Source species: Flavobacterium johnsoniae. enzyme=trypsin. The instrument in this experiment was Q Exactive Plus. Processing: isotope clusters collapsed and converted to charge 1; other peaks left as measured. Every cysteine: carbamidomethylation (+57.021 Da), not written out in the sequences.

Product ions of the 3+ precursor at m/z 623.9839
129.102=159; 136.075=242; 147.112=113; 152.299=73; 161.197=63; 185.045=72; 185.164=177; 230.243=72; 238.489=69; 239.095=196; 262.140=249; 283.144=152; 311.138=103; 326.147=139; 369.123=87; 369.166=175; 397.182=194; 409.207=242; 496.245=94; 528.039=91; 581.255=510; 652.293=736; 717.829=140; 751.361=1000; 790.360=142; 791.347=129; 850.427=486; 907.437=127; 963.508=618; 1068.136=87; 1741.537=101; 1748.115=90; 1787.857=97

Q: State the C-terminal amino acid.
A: Lysine (K).

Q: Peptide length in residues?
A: Length: 17 residues.

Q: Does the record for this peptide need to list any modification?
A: No, nothing to report.

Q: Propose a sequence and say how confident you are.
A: FYTPNNAVLVVAGDFDK (99%)

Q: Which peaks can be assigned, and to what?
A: 751.361 (y7+), 652.293 (y6+), 963.508 (y9+), 581.255 (y5+), 850.427 (y8+), 262.140 (y2+), 409.207 (y3+), 136.075 (imm Y), 397.182 (internal PNNA), 129.102 (y1-H2O+), 283.144 (a2+), 326.147 (internal PNN), 147.112 (y1+), 311.138 (b2+)

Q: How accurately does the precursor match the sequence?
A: The calculated m/z is 623.9842, so the error is -0.5 ppm.